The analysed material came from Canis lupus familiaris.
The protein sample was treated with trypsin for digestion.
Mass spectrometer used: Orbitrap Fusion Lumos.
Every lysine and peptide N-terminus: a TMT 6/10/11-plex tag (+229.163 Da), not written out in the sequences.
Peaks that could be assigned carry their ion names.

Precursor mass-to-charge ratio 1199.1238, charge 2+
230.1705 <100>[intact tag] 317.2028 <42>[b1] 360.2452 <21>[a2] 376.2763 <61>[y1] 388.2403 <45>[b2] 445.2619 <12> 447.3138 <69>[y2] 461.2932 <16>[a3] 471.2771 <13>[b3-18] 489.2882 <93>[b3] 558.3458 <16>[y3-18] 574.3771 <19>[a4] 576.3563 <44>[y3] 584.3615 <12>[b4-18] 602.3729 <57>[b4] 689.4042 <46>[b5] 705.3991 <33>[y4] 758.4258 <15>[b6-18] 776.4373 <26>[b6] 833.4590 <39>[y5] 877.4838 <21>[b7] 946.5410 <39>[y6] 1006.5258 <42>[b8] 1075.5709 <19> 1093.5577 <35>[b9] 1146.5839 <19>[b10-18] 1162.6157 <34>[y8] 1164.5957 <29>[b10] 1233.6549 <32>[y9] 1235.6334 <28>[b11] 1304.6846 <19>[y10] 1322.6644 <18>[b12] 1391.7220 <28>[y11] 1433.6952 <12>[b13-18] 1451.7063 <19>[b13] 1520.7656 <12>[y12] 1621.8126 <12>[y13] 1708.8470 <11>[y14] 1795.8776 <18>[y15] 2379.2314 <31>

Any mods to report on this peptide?
No, there is none to report.

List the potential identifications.
SATLSSTESAASELQEEAK
Posterior probability: 99%

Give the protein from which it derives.
A kinase-anchoring proteins AKAP-5 and AKAP-12 calmodulin (CaM)-binding domain-containing protein (A0A8C0MW20), residues 611 to 629; it is shared, with other genes numbering 4.

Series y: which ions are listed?
y1, y2, y3, y4, y5, y6, y8, y9, y10, y11, y12, y13, y14 and y15.